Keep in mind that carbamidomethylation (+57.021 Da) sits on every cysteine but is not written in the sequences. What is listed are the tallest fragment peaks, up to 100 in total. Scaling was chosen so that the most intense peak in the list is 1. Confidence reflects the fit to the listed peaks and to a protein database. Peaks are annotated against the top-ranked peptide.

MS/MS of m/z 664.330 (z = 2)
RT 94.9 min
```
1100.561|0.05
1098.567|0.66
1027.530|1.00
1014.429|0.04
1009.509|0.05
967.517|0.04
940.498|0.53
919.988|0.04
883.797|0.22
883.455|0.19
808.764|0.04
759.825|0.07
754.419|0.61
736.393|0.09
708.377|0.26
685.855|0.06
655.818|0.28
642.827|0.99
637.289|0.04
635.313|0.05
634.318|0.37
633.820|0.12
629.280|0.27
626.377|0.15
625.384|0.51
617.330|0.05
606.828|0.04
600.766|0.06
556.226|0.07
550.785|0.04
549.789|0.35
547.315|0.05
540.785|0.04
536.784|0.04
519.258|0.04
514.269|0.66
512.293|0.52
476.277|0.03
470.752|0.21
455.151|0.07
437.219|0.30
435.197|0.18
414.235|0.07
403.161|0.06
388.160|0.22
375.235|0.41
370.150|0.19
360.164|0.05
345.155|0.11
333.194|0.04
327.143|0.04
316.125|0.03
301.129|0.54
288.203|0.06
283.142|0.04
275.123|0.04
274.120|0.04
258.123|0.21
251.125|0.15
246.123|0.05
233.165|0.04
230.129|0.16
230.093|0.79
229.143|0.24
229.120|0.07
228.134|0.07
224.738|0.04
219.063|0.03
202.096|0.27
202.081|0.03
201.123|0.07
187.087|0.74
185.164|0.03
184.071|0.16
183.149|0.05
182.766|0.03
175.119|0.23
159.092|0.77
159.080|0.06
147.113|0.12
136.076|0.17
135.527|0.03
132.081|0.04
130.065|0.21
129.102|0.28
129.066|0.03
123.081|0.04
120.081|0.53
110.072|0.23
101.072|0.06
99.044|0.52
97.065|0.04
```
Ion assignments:
y_1 +R 175.12
y_2 +L 288.20
y_3 +S 375.24
y_4 +H 512.29
y_6 +EL 754.42
y_7 +W 940.50
y_7^2+ 470.75
y_8 +S 1027.53
y_8^2+ 514.27
y_9 +A 1098.57
y_9^2+ 549.79
b_1 +(+43.01)-W 230.09
b_2 +A 301.13
b_3 +S 388.16
y_9-18^2+ 540.79
b_3-18 370.15
b_4-18 556.23
a_1 202.10
a_3 360.16
p-17^2+ 655.82
int SL 201.12
int SW-28 246.12
int SW 274.12
int ASW-18 327.14
int ASW 345.16
int SWE 403.16
H immonium 110.07
W immonium 159.09
Proposed peptides:
* (+43.01)-WASWELHSLR - high, 99%
Mods: carbamylation on the N-terminus
Molecular formula: C61H86N18O16
Calculated monoisotopic mass: 1326.6469 Da
Bonds covered: 8 of 9
Protein match: Zinc finger protein 24 (ZNF24, P17028)
Position in protein: 178-187
Observed mass: 1326.645 Da

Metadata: Taxonomy: Homo sapiens. Sample conditions: strain: U2OS; treatment: hydroxyurea; time: 2 h; extract: His10-SUMO-2 conjugate purification (denaturing). Protease: trypsin. Fragmentation was done with HCD.